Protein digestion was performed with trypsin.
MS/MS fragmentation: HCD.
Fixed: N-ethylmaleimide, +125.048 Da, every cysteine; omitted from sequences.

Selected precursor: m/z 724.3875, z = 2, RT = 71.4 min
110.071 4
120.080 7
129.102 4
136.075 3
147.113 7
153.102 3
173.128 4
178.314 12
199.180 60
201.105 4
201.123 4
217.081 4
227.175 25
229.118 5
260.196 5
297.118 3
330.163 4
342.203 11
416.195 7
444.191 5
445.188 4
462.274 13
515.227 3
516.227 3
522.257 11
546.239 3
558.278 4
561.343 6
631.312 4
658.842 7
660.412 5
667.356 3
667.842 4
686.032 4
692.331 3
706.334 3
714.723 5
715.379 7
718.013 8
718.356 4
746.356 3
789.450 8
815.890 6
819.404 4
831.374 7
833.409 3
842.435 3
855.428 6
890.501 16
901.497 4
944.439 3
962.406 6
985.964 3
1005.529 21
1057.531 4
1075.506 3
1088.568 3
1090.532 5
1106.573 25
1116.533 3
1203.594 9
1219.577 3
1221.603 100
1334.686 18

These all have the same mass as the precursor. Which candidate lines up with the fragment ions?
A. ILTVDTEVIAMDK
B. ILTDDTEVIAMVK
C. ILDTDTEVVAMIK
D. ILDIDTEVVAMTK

ILDTDTEVVAMIK, labeled C.

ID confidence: firm, 99%
Fragment annotation:
y11: 1221.603
a2: 199.180
y10: 1106.573
b2: 227.175
y9: 1005.529
y12: 1334.686
y8: 890.501
y4: 462.274
b3: 342.203
y11-18: 1203.594
y7: 789.450
y1: 147.113
y12-18(2+): 658.842
parent-18(2+): 715.379
y5: 561.343
y2: 260.196
y6: 660.412
int LD: 229.118
int LD-28: 201.123
int DT: 217.081
b10: 1057.531
int LDT: 330.163
y12(2+): 667.842
y1-18: 129.102
b5: 558.278
y10-18: 1088.568